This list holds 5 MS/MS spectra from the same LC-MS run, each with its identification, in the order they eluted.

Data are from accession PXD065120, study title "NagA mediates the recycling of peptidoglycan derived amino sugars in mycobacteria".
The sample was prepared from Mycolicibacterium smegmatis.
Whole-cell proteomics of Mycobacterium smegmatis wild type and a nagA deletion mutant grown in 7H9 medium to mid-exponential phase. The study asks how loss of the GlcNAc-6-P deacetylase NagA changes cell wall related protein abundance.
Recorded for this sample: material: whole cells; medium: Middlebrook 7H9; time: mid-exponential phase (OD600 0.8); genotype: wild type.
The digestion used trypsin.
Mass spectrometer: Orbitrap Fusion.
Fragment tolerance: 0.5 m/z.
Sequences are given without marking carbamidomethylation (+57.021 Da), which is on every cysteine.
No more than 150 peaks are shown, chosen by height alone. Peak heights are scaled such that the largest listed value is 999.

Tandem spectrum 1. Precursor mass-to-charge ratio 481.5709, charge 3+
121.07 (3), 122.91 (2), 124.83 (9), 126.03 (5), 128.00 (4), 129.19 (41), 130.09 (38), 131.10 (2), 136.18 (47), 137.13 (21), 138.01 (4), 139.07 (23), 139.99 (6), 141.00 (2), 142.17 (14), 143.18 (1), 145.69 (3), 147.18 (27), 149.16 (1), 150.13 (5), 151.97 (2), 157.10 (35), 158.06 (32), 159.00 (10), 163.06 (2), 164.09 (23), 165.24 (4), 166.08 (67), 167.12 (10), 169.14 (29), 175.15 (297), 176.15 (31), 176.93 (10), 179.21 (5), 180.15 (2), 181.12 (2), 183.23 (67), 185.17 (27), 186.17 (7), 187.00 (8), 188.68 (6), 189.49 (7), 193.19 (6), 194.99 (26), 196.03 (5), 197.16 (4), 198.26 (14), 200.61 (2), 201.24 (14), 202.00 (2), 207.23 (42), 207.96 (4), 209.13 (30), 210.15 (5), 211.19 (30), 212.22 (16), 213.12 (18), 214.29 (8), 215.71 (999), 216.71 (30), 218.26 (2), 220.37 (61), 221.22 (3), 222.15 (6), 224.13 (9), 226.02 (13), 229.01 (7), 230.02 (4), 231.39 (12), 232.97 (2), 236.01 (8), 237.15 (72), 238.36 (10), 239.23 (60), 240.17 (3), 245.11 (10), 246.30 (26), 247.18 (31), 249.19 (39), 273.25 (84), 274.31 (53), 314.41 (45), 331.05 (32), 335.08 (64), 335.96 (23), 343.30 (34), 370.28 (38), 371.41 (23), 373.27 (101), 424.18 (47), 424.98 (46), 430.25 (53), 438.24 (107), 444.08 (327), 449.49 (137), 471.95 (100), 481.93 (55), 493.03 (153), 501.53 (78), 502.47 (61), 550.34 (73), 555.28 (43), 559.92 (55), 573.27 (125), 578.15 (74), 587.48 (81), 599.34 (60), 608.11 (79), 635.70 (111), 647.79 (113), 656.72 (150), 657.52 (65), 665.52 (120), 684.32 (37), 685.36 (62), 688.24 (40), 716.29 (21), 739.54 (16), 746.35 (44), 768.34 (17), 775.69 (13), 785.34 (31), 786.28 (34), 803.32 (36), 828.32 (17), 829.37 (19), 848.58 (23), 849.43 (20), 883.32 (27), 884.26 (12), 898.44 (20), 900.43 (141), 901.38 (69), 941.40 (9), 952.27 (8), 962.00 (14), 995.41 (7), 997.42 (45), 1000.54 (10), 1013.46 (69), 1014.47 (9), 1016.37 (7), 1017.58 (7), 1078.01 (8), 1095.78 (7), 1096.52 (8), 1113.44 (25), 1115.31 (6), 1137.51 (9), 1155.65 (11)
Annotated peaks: 175.15: y1+ | 430.25: y3+ | 215.71: y3++ | 273.25: y4++ | 373.27: y9+++ | 665.52: y11++ | 444.08: y11+++ | 211.19: b2+ | 449.49: b8++ | 1013.46: b9+ | 493.03: y8-H2O++ | 183.23: a2+ | 438.24: y11-H2O+++ or y11-NH3+++ | 656.72: y11-H2O++ or y11-NH3++ | 1014.47: b9+ 13C
Suggested sequence: LPDDARDDDVRR (confident, 99%)
Modifications: none | Theoretical neutral mass: 1441.6910 Da | Error: -0.1 ppm | Order taken from the database: D4-D8, V10-R11

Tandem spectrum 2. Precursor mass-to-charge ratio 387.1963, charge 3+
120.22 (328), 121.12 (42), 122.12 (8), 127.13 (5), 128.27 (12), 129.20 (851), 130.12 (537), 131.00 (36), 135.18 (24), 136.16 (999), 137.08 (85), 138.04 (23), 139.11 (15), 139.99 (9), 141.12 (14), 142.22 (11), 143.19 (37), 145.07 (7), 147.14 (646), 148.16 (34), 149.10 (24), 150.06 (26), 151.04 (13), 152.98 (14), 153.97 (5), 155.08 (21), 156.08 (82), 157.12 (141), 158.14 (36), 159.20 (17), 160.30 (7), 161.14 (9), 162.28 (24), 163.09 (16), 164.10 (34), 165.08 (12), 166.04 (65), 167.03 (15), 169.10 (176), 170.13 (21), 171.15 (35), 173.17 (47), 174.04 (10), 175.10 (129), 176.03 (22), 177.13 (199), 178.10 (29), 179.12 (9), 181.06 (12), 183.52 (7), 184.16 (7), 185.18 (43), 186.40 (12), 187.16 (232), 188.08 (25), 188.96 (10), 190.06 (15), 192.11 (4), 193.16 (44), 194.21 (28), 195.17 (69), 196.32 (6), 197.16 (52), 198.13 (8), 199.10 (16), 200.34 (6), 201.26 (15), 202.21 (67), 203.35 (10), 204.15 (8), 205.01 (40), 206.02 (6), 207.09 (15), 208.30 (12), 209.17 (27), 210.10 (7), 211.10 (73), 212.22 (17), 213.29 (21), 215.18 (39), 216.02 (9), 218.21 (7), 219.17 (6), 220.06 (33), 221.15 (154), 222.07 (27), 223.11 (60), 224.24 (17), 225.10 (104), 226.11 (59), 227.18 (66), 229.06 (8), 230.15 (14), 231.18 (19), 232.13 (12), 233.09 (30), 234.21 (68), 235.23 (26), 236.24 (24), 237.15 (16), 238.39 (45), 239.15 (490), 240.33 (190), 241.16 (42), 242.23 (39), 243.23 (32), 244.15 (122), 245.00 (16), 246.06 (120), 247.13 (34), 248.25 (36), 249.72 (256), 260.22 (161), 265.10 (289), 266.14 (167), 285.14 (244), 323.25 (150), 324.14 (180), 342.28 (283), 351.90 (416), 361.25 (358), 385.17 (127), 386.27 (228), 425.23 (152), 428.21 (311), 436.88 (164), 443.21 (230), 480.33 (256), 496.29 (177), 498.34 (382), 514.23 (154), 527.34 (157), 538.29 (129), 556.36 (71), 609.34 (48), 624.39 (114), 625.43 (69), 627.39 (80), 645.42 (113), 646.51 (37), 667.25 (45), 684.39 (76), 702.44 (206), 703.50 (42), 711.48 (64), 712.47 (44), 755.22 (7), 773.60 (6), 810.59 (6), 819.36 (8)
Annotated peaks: 147.14: y1+ | 428.21: y4+ | 527.34: y5+ | 624.39: y6+ | 711.48: y7+ | 129.20: y1-H2O+ | 498.34: b10-H2O++ or y10++ | 136.16: imm Y
Suggested sequence: YEGVSPVGSHK (fairly confident, 95%)
Modifications: none | Theoretical neutral mass: 1158.5669 Da | Error: +0.1 ppm | Order taken from the database: Y1-V4, G8-H10

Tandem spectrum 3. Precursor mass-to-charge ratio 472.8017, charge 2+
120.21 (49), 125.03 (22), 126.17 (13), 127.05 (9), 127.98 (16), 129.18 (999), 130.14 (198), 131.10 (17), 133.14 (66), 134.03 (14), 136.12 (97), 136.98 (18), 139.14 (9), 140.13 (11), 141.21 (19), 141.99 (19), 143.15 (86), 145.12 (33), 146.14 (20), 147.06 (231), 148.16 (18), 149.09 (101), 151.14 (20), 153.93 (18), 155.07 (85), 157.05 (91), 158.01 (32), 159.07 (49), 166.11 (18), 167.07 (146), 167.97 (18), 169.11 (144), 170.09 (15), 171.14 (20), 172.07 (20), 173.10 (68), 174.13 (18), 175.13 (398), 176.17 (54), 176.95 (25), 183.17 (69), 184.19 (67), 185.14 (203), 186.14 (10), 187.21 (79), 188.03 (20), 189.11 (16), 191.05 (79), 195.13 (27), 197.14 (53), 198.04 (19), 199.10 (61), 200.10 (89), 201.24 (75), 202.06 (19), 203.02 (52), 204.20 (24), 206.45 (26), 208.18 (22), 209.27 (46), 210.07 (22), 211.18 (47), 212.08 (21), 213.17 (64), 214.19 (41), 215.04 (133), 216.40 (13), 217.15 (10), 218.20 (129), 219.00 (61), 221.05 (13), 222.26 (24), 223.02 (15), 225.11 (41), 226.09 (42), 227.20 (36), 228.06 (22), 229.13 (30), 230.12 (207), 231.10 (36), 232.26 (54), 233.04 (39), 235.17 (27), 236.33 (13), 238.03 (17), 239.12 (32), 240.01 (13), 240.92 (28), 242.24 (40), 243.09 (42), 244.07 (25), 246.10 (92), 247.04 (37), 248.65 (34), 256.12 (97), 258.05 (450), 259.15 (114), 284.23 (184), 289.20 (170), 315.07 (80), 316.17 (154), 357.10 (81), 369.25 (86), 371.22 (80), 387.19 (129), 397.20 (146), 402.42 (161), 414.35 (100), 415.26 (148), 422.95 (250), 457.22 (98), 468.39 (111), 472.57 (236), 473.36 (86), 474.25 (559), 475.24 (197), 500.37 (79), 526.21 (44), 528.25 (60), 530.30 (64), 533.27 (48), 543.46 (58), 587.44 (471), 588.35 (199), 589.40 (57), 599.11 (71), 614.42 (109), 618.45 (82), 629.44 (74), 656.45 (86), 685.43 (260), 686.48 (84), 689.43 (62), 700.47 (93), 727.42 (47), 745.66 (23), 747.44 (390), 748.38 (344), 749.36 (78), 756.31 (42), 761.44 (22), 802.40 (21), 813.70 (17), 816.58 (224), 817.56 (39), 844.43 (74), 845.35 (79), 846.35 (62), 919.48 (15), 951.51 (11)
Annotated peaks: 147.06: y1+ | 218.20: y2+ | 289.20: y3+ | 402.42: y4+ | 614.42: y6+ | 685.43: y7+ | 816.58: y8+ | 543.46: b5+ | 656.45: b6+ | 727.42: b7+ | 129.18: y1-H2O+ | 200.10: y2-H2O+ | 242.24: b2-H2O+ | 243.09: b2-NH3+ | 686.48: y7+ 13C | 817.56: y8+ 13C
Suggested sequence: KMALVIAAK (fairly confident, 90%)
Modifications: none | Theoretical neutral mass: 943.5889 Da | Error: -0.0 ppm | Order taken from the database: L4-V5

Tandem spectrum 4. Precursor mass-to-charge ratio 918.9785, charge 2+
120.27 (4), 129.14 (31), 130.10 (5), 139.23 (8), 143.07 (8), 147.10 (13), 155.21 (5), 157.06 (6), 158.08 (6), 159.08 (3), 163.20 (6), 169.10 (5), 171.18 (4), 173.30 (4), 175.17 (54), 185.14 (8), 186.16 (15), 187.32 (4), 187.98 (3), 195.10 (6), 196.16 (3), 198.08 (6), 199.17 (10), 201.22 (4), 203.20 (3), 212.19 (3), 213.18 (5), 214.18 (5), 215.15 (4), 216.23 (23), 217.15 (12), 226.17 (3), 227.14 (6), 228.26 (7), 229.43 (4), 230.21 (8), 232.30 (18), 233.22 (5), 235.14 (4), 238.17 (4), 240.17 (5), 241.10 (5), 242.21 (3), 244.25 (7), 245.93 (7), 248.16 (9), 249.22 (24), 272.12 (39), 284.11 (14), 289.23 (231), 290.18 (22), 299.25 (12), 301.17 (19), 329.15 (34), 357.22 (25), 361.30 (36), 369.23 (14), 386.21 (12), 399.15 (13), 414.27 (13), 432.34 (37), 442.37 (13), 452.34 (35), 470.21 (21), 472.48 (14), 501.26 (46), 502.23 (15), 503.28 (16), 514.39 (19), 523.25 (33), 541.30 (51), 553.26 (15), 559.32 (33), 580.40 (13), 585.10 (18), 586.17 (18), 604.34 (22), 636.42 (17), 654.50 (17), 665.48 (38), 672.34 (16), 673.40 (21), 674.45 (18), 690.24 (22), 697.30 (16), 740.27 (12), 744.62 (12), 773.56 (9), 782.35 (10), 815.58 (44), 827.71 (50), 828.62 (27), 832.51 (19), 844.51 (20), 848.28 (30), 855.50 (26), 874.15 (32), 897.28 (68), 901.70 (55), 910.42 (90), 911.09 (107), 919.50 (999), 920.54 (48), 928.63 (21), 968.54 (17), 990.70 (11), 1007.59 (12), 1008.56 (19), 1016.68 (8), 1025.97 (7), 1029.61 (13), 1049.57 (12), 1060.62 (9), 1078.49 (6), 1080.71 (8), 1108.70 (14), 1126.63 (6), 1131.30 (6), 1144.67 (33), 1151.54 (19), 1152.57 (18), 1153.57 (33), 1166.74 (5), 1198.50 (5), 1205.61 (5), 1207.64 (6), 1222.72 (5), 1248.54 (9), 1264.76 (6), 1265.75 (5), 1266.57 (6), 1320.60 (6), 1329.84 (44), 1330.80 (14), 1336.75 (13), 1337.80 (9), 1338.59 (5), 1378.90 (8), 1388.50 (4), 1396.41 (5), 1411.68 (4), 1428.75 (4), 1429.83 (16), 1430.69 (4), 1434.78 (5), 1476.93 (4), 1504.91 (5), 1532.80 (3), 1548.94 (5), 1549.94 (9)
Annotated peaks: 175.17: y1+ | 289.23: y2+ | 501.26: y4+ | 216.23: b3+ | 329.15: b4+ | 442.37: b5+ | 1336.75: b12+ | 1548.94: b14+ | 158.08: y1-NH3+ | 272.12: y2-NH3+ | 386.21: y3-H2O+ | 1151.54: y9-NH3+ | 198.08: b3-H2O+ | 301.17: a4+ | 414.27: a5+ | 910.42: precursor-H2O++ | 502.23: y4+ 13C | 1337.80: b12+ 13C
Suggested sequence: TGGLLLNHCITRPDNR (fairly confident, 90%)
Modifications: only the fixed ones | Theoretical neutral mass: 1835.9424 Da | Error: -0.0 ppm | Order taken from the database: T1-G3, L6-R12, P13-D14

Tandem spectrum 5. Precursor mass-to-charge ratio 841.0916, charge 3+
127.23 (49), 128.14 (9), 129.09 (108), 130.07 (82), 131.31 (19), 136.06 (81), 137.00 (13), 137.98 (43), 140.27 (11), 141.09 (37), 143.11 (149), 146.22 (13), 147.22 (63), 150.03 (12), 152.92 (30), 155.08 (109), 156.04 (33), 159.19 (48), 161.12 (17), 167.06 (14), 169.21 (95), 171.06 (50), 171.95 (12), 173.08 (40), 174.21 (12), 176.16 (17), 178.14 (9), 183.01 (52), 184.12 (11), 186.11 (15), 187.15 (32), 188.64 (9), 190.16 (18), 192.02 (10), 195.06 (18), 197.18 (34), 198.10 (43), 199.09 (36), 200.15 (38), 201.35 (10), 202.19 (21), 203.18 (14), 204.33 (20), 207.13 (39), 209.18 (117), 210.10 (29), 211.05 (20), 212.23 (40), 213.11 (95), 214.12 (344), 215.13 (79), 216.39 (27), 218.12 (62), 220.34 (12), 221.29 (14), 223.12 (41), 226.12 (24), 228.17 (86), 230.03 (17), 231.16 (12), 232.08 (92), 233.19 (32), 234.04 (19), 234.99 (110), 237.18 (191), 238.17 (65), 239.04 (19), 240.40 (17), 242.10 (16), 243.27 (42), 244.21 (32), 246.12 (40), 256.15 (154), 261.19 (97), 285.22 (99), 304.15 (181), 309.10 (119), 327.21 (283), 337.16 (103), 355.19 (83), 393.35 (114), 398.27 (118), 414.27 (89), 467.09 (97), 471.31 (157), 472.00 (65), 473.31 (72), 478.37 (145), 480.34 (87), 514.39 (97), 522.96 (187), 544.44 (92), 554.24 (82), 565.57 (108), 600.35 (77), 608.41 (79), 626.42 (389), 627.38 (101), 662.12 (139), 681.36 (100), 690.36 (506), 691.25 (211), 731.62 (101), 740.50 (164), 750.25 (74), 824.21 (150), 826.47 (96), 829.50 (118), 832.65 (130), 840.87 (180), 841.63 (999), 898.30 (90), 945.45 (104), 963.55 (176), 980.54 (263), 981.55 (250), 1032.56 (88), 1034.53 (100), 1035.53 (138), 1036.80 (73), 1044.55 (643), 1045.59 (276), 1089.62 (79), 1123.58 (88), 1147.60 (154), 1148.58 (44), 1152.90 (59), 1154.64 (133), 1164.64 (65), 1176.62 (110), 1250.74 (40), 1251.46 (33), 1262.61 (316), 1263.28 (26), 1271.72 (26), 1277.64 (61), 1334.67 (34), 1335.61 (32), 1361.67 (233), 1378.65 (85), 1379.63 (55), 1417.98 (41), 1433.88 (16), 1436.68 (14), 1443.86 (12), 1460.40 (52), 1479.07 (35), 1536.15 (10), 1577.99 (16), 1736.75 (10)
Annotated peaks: 147.22: y1+ | 218.12: y2+ | 478.37: y4+ | 690.36: y6+ | 1044.55: y10+ | 522.96: y10++ | 1154.64: y22++ | 143.11: b2+ | 214.12: b3+ | 327.21: b4+ | 398.27: b5+ | 1034.53: b11+ | 1277.64: b13+ | 1378.65: b14+ | 1152.90: b23++ | 129.09: y1-H2O+ | 200.15: y2-H2O+ | 186.11: a3+ | 691.25: y6+ 13C | 1045.59: y10+ 13C | 1379.63: b14+ 13C
Suggested sequence: AAALAAEHPTTENTVPGTVPDM[Oxidation]LAK (confident, 99%)
Modifications: oxidation on M22 | Theoretical neutral mass: 2520.2530 Da | Error: -0.0 ppm | Order taken from the database: A6-T11, E12-N13, P16-V19, P20-D21, M22-L23